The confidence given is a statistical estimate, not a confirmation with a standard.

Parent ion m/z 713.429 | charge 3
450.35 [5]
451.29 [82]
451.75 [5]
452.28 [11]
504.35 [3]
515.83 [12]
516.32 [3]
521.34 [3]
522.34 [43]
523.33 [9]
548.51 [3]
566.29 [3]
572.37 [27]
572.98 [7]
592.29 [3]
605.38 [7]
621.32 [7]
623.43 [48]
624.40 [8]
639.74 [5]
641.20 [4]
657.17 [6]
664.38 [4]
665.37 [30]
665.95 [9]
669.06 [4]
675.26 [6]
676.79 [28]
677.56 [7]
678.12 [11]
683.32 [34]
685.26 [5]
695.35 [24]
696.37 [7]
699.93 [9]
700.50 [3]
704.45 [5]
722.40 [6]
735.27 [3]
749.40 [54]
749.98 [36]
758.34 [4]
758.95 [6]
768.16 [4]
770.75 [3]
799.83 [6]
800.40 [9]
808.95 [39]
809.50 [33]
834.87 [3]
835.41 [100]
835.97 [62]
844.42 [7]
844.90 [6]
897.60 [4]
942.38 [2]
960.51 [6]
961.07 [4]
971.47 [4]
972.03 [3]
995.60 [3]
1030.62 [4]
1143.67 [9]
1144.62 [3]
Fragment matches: y1 451.29; y2-H2O 504.35; b7++ 515.83; y2 522.34; y2 isotope 523.33; b8++ 572.37; y3-H2O 605.38; y3 623.43; y3 isotope 624.40; b9++ 665.37; b10-H2O++ 699.93; y4-H2O 704.45; y4 722.40; b11-H2O++ 749.40; b12-H2O++ or b12-NH3++ 800.40; b12++ 808.95; y5 809.50; b13-H2O++ 835.41; y6 995.60; b7 1030.62; b8 1143.67; b8 isotope 1144.62
Likeliest peptide: [+304.2071]-ELGLAEILWSVTAK[+304.2071]
Est. probability: 99%
Monoisotopic mass: 2137.2644 Da
Bonds covered: 7 of 13
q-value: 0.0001
Source protein: Deacetylase (Secreted protein) (KY5_6402c, A0A291QHY7)
Residues: 191-204
Species: Streptomyces formicae
Precursor neutral mass: 2137.265 Da
Order not fixed by the main ion series: E1-I7

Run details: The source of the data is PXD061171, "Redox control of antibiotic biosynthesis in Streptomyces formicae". Biological source: Streptomyces formicae. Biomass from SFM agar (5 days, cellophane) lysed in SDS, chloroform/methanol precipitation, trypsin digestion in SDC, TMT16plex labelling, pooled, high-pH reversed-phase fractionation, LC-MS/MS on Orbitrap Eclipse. Recorded for this sample: material: whole-cell biomass; medium: SFM agar; time: 5 days growth. Proteins were subjected to digestion with trypsin. Acquisition details: instrument Orbitrap Eclipse, fragmentation CID. Fragment tolerance: 0.5 m/z.